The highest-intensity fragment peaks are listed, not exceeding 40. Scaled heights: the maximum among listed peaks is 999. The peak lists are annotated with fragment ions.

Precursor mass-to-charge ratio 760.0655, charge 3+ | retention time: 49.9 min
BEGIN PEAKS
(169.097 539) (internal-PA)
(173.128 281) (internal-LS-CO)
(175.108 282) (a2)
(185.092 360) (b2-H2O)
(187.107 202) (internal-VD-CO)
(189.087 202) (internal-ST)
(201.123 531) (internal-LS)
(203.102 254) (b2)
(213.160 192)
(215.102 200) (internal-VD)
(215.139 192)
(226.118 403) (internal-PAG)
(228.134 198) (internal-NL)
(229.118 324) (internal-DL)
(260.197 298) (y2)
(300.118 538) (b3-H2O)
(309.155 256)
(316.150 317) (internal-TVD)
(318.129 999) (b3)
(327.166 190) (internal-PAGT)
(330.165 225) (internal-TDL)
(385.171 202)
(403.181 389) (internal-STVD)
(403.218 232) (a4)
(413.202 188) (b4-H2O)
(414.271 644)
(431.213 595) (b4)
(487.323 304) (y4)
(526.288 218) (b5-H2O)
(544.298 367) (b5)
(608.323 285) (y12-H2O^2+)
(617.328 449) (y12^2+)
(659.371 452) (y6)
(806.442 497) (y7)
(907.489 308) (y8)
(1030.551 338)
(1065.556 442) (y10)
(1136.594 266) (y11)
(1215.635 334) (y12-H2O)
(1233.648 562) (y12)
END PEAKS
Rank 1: TTDLLSTVDVPAGTTFGDNLLK
Estimated probability: 99%
Theoretical neutral mass: 2277.1740 Da; Backbone bonds with an ion: 12 of 21; Observed mass: 2277.175 Da; Stretches of unproven order: S6-V10, G13-T14, G17-D18, N19-L20, L21-K22

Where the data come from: Protease: trypsin. Instrument: Q Exactive (fragmentation by HCD).